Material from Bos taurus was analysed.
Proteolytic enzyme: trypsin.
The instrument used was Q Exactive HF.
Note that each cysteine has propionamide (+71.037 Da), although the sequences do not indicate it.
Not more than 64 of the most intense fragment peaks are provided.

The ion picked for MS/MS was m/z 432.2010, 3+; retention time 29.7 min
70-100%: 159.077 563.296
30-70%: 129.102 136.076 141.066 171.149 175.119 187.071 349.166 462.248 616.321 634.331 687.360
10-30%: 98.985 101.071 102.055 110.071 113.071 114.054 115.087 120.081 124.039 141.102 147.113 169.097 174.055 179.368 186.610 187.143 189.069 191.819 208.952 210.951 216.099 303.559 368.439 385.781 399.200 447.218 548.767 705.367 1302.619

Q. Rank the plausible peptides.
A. GEGMSQAATICR, 99%

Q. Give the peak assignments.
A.
- immonium Q, 101.071
- immonium E, 102.055
- a2, 159.077
- y1, 175.119
- b2, 187.071
- GM internal, 189.069
- a3, 216.099
- y2, 349.166
- y3, 462.248
- y4, 563.296
- y5-H2O, 616.321
- y5, 634.331
- y6-H2O, 687.360
- y6, 705.367